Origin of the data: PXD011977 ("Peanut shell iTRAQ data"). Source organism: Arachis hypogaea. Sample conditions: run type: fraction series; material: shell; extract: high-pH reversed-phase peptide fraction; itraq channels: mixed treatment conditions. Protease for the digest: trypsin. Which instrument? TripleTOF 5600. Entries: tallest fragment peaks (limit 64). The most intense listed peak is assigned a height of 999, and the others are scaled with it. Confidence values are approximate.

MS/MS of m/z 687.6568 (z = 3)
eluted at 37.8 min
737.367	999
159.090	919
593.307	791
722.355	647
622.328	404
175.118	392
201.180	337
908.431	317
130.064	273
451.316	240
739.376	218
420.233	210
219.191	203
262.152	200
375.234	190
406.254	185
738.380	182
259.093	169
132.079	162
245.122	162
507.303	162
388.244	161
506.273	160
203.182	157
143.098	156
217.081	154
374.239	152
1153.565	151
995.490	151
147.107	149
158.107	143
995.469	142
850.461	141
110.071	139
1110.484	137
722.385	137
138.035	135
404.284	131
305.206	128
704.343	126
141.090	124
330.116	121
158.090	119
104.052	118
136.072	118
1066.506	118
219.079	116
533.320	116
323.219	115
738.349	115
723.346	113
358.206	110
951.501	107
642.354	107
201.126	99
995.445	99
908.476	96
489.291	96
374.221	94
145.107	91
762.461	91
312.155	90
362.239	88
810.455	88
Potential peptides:
  [iTRAQ8plex]-TTN[Deamidated]DITDSWESMISR [99%]
PTMs: an iTRAQ 8-plex tag on the N-terminus and deamidation on N3
Formula: C79[13C]7H137N22[15N]O33S
Monoisotopic mass: 2059.9675 Da
Precursor mass error: -9.2 ppm
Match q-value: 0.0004
Species: Arachis hypogaea
Neutral mass: 2059.949 Da
Stretches of unproven order: none
Assignments: 104.052 imm M, 158.090 y1-NH3, 159.090 imm W, 175.118 y1, 217.081 int TN[Deamidated], 219.079 int SM, 245.122 y2-NH3, 262.152 y2, 358.206 y3-NH3, 375.234 y3, 406.254 b1, 489.291 b2-H2O, 506.273 y4, 507.303 b2, 593.307 y5, 622.328 b3, 704.343 y6-H2O, 722.355 y6, 737.367 b4, 850.461 b5, 908.431 y7, 951.501 b6, 995.469 y8, 1066.506 b7, 1110.484 y9, 1153.565 b8